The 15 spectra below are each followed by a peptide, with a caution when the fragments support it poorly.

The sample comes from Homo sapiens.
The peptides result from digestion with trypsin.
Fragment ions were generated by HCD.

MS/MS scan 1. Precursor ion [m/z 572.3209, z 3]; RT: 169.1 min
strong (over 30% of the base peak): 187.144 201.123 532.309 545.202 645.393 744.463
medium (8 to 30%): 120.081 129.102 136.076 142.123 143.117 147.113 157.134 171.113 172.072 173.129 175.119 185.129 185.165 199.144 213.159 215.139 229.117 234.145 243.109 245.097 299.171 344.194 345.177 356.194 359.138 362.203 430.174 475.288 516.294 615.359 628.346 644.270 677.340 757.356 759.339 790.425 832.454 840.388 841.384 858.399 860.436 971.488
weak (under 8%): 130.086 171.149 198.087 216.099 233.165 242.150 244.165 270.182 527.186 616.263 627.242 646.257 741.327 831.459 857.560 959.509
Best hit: ITPM[+15.9949]NADVIVLGLQSK
Conf.: near certain
Other candidates: none in contention
Annotation: 147.113 = y1, 234.145 = y2, 362.203 = y3, 475.288 = y4, 532.309 = y5, 645.393 = y6, 744.463 = y7, 215.139 = b2, 759.339 = b7, 858.399 = b8, 971.488 = b9, 129.102 = y1-18, 130.086 = y1-17, 344.194 = y3-18, 345.177 = y3-17, 741.327 = b7-18, 840.388 = b8-18, 841.384 = b8-17, 187.144 = a2, 143.117 = internal-LG-28, 171.113 = internal-LG, 185.165 = internal-VI-28, 198.087 = internal-QS-18, 213.159 = internal-VI, 216.099 = internal-QS, 242.150 = internal-LQ, 245.097 = internal-PM[+15.9949], 270.182 = internal-VLG, 299.171 = internal-GLQ, 359.138 = internal-PM[+15.9949]N, 430.174 = internal-PM[+15.9949]NA, 545.202 = internal-PM[+15.9949]NAD, 644.270 = internal-PM[+15.9949]NADV

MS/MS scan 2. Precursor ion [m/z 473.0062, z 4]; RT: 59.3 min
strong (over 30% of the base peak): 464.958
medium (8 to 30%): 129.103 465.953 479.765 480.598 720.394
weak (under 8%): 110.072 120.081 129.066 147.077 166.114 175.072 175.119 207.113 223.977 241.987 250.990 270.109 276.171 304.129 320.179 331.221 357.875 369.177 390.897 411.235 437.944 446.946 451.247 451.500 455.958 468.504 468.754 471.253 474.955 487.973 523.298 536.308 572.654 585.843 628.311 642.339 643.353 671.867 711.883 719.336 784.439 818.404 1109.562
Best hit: SSFKPGDVIHYVLDRR
Conf.: near certain
Other candidates: none in contention
Annotation: 175.119 = y1, 331.221 = y2, 166.114 = y2^2, 411.235 = y6^2, 479.765 = y7^2, 320.179 = y7^3, 536.308 = y8^2, 357.875 = y8^3, 585.843 = y9^2, 390.897 = y9^3, 643.353 = y10^2, 671.867 = y11^2, 720.394 = y12^2, 480.598 = y12^3, 784.439 = y13^2, 523.298 = y13^3, 451.247 = y15^4, 175.072 = b2, 719.336 = b7, 818.404 = b8, 471.253 = y7-17^2, 711.883 = y12-17^2, 304.129 = b3-18, 147.077 = a2, 468.504 = precursor-18^4, 468.754 = precursor-17^4, 270.109 = internal-PGD, 276.171 = internal-FK, 369.177 = internal-PGDV, 110.072 = imm H, 120.081 = imm F, 451.500 = y15^4 isotope

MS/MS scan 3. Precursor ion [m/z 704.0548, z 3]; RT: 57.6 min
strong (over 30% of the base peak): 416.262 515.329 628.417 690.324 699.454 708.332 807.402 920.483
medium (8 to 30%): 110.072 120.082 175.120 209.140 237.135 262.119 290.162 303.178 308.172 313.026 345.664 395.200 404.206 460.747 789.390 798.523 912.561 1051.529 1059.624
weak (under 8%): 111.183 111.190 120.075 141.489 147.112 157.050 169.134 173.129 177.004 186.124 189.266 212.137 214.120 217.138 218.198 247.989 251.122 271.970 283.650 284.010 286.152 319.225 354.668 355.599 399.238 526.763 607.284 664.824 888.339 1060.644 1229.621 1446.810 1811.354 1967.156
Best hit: HVAPSDTVLMFNVALVLQR
Conf.: near certain
Other candidates: none in contention
Annotation: 175.120 = y1, 303.178 = y2, 416.262 = y3, 515.329 = y4, 628.417 = y5, 699.454 = y6, 798.523 = y7, 912.561 = y8, 1059.624 = y9, 237.135 = b2, 308.172 = b3, 607.284 = b6, 708.332 = b7, 354.668 = b7^2, 807.402 = b8, 404.206 = b8^2, 920.483 = b9, 460.747 = b9^2, 1051.529 = b10, 286.152 = y2-17, 399.238 = y3-17, 290.162 = b3-18, 690.324 = b7-18, 345.664 = b7-18^2, 789.390 = b8-18, 395.200 = b8-18^2, 209.140 = a2, 186.124 = internal-NV-28, 214.120 = internal-NV, 262.119 = internal-FN, 110.072 = imm H, 120.082 = imm F

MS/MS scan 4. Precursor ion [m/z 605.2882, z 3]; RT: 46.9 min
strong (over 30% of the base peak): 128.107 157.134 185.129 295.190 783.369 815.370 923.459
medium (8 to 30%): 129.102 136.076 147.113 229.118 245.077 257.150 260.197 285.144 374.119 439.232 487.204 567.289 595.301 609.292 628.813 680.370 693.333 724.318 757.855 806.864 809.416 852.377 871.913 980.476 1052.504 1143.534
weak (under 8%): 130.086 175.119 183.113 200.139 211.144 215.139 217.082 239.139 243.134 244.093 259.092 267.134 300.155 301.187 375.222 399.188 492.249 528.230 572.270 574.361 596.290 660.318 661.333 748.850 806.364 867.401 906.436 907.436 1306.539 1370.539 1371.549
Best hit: ALDEELYKQDSM[+15.9949]DLK
Conf.: near certain
Other candidates: none in contention
Annotation: 147.113 = y1, 260.197 = y2, 375.222 = y3, 609.292 = y5, 724.318 = y6, 852.377 = y7, 980.476 = y8, 1143.534 = y9, 572.270 = y9^2, 628.813 = y10^2, 693.333 = y11^2, 757.855 = y12^2, 815.370 = y13^2, 871.913 = y14^2, 185.129 = b2, 300.155 = b3, 129.102 = y1-18, 130.086 = y1-17, 660.318 = y6-64, 661.333 = y11-64^2, 748.850 = y12-18^2, 783.369 = y13-64^2, 806.364 = y13-18^2, 157.134 = a2, 215.139 = internal-EL-28, 217.082 = internal-DE-28, 229.118 = internal-LD, 243.134 = internal-EL, 244.093 = internal-QD, 245.077 = internal-DE, 259.092 = internal-EE, 374.119 = internal-DEE, 487.204 = internal-LDEE, 136.076 = imm Y

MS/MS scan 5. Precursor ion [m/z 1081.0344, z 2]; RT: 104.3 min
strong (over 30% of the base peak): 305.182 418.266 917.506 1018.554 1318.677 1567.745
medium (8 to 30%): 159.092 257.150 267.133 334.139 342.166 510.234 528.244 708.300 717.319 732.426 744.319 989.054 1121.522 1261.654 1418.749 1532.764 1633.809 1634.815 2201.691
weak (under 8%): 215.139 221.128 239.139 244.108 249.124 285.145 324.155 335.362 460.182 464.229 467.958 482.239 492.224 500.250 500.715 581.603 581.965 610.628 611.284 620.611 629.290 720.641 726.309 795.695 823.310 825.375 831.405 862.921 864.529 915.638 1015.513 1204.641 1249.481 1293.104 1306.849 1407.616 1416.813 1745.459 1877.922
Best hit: [+42.0106]-EIGWTDVGGWTGQGGSILGTK
Conf.: near certain
Other candidates: none in contention
Annotation: 305.182 = y3, 418.266 = y4, 732.426 = y8, 917.506 = y10, 1018.554 = y11, 1204.641 = y12, 1261.654 = y13, 1318.677 = y14, 1532.764 = y16, 1633.809 = y17, 285.145 = b2, 342.166 = b3, 528.244 = b4, 629.290 = b5, 744.319 = b6, 267.133 = b2-18, 324.155 = b3-18, 510.234 = b4-18, 611.284 = b5-18, 726.309 = b6-18, 825.375 = b7-18, 257.150 = a2, 500.250 = a4, 244.108 = internal-GW, 460.182 = internal-GWTD, 159.092 = imm W, 1634.815 = y17 isotope

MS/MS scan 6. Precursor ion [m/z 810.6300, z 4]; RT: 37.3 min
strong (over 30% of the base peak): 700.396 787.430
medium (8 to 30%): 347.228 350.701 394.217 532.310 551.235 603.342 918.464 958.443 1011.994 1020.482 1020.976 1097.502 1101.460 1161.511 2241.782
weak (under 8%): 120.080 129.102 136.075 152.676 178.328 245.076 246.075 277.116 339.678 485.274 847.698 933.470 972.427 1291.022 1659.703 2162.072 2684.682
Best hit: KEQVEEDNEVSSGLKQNYDEMSPAGQISK
Conf.: very likely
Other candidates: none in contention
Annotation: 347.228 = y3, 532.310 = y5, 603.342 = y6, 700.396 = y7, 350.701 = y7^2, 787.430 = y8, 394.217 = y8^2, 918.464 = y9, 1020.482 = y19^2, 485.274 = b4, 972.427 = b8, 1101.460 = b9, 551.235 = b9^2, 1161.511 = b20^2, 129.102 = y1-18, 245.076 = internal-ED, 136.075 = imm Y, 1020.976 = y19^2 isotope

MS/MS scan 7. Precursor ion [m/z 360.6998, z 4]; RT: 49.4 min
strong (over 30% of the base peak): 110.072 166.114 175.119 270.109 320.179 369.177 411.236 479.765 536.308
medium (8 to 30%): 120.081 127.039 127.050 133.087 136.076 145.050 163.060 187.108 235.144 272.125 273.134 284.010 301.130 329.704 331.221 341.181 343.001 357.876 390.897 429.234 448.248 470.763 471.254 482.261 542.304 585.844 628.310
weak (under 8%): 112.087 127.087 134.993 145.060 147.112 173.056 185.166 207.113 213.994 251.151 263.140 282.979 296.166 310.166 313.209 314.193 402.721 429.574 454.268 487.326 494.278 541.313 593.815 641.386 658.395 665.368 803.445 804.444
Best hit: PGDVIHYVLDRR
Conf.: near certain
Other candidates: none in contention
Annotation: 175.119 = y1, 331.221 = y2, 166.114 = y2^2, 658.395 = y5, 329.704 = y5^2, 411.236 = y6^2, 479.765 = y7^2, 320.179 = y7^3, 536.308 = y8^2, 357.876 = y8^3, 585.844 = y9^2, 390.897 = y9^3, 448.248 = y11^3, 270.109 = b3, 369.177 = b4, 482.261 = b5, 310.166 = b6^2, 313.209 = y2-18, 314.193 = y2-17, 542.304 = y4-17, 804.444 = y6-17, 402.721 = y6-17^2, 470.763 = y7-18^2, 471.254 = y7-17^2, 127.087 = a2, 341.181 = a4, 454.268 = a5, 145.060 = internal-GD-28, 173.056 = internal-GD, 235.144 = internal-YV-28, 251.151 = internal-IH, 263.140 = internal-YV, 272.125 = internal-GDV, 273.134 = internal-HY-28, 301.130 = internal-HY, 110.072 = imm H, 112.087 = imm R-17, 136.076 = imm Y

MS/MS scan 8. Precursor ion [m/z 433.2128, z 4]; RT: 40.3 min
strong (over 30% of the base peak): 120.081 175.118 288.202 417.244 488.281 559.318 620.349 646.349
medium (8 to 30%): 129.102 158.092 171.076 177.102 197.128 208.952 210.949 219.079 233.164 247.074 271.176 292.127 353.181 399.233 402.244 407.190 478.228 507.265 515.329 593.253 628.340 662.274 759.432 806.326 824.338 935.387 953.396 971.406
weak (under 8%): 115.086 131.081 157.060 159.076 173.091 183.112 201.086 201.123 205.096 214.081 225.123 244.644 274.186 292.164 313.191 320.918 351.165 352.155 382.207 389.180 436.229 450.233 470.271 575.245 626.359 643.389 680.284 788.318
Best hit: KYDADSSGFISAAELR
Conf.: near certain
Other candidates: none in contention
Annotation: 175.118 = y1, 288.202 = y2, 417.244 = y3, 488.281 = y4, 244.644 = y4^2, 559.318 = y5, 646.349 = y6, 759.432 = y7, 292.164 = b2, 407.190 = b3, 478.228 = b4, 593.253 = b5, 680.284 = b6, 824.338 = b8, 971.406 = b9, 158.092 = y1-17, 271.176 = y2-17, 399.233 = y3-18, 470.271 = y4-18, 628.340 = y6-18, 389.180 = b3-18, 575.245 = b5-18, 662.274 = b6-18, 806.326 = b8-18, 953.396 = b9-18, 450.233 = a4, 131.081 = internal-SA-28, 159.076 = internal-SA, 173.091 = internal-AE-28, 177.102 = internal-GF-28, 183.112 = internal-IS-18, 201.086 = internal-AE, 201.123 = internal-IS, 205.096 = internal-GF, 292.127 = internal-SGF, 120.081 = imm F

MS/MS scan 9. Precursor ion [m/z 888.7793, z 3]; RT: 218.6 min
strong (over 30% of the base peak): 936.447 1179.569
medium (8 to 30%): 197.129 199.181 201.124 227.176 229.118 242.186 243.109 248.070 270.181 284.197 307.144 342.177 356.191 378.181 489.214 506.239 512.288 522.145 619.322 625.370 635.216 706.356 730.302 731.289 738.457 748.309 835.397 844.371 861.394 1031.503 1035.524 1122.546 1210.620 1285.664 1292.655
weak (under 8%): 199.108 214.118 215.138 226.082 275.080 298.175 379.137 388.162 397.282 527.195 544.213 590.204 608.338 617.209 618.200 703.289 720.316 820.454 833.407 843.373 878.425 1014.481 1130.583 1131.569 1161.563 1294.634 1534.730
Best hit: SC[+57.0215]NC[+57.0215]LLLK[+42.0106]VNQIGSVTESLQAC[+57.0215]K
Conf.: near certain
Other candidates: none in contention
Annotation: 307.144 = y2, 378.181 = y3, 506.239 = y4, 619.322 = y5, 706.356 = y6, 835.397 = y7, 936.447 = y8, 1035.524 = y9, 1122.546 = y10, 1179.569 = y11, 1292.655 = y12, 248.070 = b2, 522.145 = b4, 748.309 = b6, 861.394 = b7, 1031.503 = b8, 1130.583 = b9, 489.214 = y4-17, 1161.563 = y11-18, 617.209 = b5-18, 618.200 = b5-17, 730.302 = b6-18, 731.289 = b6-17, 844.371 = b7-17, 1014.481 = b8-17, 720.316 = a6, 833.407 = a7, 199.181 = internal-LL-28, 201.124 = internal-VT, 214.118 = internal-VN, 227.176 = internal-LL, 242.186 = internal-K[+42.0106]V-28, 243.109 = internal-NQ, 270.181 = internal-K[+42.0106]V, 275.080 = internal-C[+57.0215]N, 284.197 = internal-LK[+42.0106], 342.177 = internal-VNQ, 356.191 = internal-NQI, 388.162 = internal-NC[+57.0215]L, 397.282 = internal-LLK[+42.0106]

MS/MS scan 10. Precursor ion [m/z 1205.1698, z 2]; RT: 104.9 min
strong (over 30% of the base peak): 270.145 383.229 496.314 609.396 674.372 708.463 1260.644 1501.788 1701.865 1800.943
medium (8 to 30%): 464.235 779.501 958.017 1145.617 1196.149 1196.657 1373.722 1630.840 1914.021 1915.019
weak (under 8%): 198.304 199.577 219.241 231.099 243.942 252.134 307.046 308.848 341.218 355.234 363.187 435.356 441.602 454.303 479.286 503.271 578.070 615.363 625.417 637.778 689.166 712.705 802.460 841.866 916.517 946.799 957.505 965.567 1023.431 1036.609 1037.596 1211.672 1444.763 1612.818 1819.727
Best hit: [+42.0106]-LNIIIVAEGAIDTQNKPITSEK
Conf.: near certain
Other candidates: none in contention
Annotation: 363.187 = y3, 464.235 = y4, 674.372 = y6, 802.460 = y7, 916.517 = y8, 1145.617 = y10, 1260.644 = y11, 1373.722 = y12, 1444.763 = y13, 1501.788 = y14, 1630.840 = y15, 1701.865 = y16, 1800.943 = y17, 1914.021 = y18, 957.505 = y18^2, 270.145 = b2, 383.229 = b3, 496.314 = b4, 609.396 = b5, 708.463 = b6, 779.501 = b7, 965.567 = b9, 1036.609 = b10, 1612.818 = y15-18, 252.134 = b2-18, 479.286 = b4-17, 355.234 = a3, 1196.149 = precursor-18^2, 1196.657 = precursor-17^2, 341.218 = internal-NII, 454.303 = internal-NIII, 1915.019 = y18 isotope

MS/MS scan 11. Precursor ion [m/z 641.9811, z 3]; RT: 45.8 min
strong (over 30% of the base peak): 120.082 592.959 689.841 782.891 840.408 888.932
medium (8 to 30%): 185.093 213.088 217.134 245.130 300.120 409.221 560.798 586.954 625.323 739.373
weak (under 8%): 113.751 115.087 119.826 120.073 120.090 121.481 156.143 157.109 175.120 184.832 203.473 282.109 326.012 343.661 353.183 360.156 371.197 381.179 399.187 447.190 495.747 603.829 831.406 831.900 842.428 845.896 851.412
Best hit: FPDSVEELRAAGNESFR
Conf.: near certain
Other candidates: none in contention
Annotation: 175.120 = y1, 409.221 = y3, 851.412 = y8, 560.798 = y10^2, 625.323 = y11^2, 689.841 = y12^2, 739.373 = y13^2, 782.891 = y14^2, 840.408 = y15^2, 888.932 = y16^2, 592.959 = y16^3, 245.130 = b2, 360.156 = b3, 447.190 = b4, 157.109 = y1-18, 495.747 = y9-17^2, 831.406 = y15-18^2, 831.900 = y15-17^2, 217.134 = a2, 185.093 = internal-PD-28, 213.088 = internal-PD, 282.109 = internal-PDS-18, 300.120 = internal-PDS, 399.187 = internal-PDSV, 120.082 = imm F

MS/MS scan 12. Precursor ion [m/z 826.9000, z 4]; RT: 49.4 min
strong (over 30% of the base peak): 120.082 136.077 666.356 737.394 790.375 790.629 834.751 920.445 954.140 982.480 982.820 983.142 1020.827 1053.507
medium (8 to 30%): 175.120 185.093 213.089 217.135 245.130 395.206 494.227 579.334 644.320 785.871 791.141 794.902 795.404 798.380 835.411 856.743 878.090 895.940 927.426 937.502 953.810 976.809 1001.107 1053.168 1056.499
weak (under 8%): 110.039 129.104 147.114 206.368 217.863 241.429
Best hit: FPDSVEELRAAGNESFRNGQYAEASALYGR
Conf.: very likely
Other candidates: none in contention
Annotation: 175.120 = y1, 395.206 = y3, 579.334 = y5, 666.356 = y6, 737.394 = y7, 920.445 = y25^3, 982.480 = y27^3, 1020.827 = y28^3, 1053.168 = y29^3, 245.130 = b2, 856.743 = b23^3, 1056.499 = b9-17, 217.135 = a2, 120.082 = imm F, 136.077 = imm Y, 982.820 = y27^3 isotope

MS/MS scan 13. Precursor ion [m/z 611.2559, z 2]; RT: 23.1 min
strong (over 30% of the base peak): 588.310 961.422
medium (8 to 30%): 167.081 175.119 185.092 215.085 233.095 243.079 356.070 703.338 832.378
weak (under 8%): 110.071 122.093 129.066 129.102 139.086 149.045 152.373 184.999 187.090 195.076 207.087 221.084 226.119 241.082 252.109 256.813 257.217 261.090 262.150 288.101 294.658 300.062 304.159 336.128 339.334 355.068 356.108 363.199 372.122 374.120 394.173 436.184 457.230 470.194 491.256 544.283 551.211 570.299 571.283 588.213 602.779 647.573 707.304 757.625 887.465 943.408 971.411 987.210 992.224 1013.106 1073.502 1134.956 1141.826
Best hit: [+42.0106]-SMEEDPQTSR
Conf.: near certain
Other candidates: none in contention
Annotation: 175.119 = y1, 262.150 = y2, 363.199 = y3, 491.256 = y4, 588.310 = y5, 294.658 = y5^2, 703.338 = y6, 832.378 = y7, 961.422 = y8, 261.090 = b2, 570.299 = y5-18, 571.283 = y5-17, 943.408 = y8-18, 243.079 = b2-18, 372.122 = b3-18, 233.095 = a2, 226.119 = internal-PQ, 356.108 = internal-EED-18, 374.120 = internal-EED

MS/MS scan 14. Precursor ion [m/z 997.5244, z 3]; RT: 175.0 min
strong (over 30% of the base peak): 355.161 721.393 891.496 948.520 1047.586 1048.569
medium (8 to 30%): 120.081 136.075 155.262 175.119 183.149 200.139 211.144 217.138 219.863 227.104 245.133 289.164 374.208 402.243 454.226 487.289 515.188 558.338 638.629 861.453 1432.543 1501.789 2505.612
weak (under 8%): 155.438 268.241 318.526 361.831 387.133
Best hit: LMEPIYLVEIQC[+57.0215]PEQVVGGIYGVLNR with an M+1 precursor
Conf.: likely
Other candidates: LMEPIYLVEIQC[+57.0215]PEQ[+0.9840]VVGGIYGVLNR, long shot
Either deamidation, or the instrument picked a heavier isotope.
Annotation under the best match: 175.119 = y1, 289.164 = y2, 402.243 = y3, 558.338 = y5, 721.393 = y6, 891.496 = y8, 948.520 = y9, 1047.586 = y10, 245.133 = b2, 217.138 = a2, 183.149 = internal-PI-28, 211.144 = internal-PI, 355.161 = internal-PEQ, 374.208 = internal-PIY, 387.133 = internal-C[+57.0215]PE, 454.226 = internal-PEQV, 487.289 = internal-PIYL, 515.188 = internal-QC[+57.0215]PE, 136.075 = imm Y

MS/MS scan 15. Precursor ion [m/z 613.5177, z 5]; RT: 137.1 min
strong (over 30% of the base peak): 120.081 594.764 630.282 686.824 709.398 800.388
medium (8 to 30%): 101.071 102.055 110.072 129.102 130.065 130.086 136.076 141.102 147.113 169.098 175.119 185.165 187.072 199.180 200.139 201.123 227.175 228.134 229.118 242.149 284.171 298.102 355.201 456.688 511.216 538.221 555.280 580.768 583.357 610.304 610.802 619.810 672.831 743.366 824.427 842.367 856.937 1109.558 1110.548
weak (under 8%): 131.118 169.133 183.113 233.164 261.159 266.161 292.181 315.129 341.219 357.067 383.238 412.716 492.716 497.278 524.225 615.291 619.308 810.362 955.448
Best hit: DRQTNHC[+57.0215]YIAILNIIQGEVDPTQVHK with an M+1 precursor
Conf.: very likely
Other candidates: none in contention
Annotation: 147.113 = y1, 284.171 = y2, 383.238 = y3, 709.398 = y6, 355.201 = y6^2, 824.427 = y7, 412.716 = y7^2, 1109.558 = y10, 555.280 = y10^2, 619.308 = y11^2, 456.688 = b7^2, 538.221 = b8^2, 594.764 = b9^2, 630.282 = b10^2, 686.824 = b11^2, 743.366 = b12^2, 800.388 = b13^2, 856.937 = b14^2, 129.102 = y1-18, 130.086 = y1-17, 266.161 = y2-18, 610.304 = y11-18^2, 610.802 = y11-17^2, 187.072 = internal-GE, 199.180 = internal-IL-28, 200.139 = internal-LN-28, 201.123 = internal-EV-28, 227.175 = internal-IL, 228.134 = internal-LN, 229.118 = internal-EV, 242.149 = internal-IQ, 315.129 = internal-QGE, 341.219 = internal-ILN, 101.071 = imm Q, 102.055 = imm E, 110.072 = imm H, 136.076 = imm Y, 619.810 = y11^2 isotope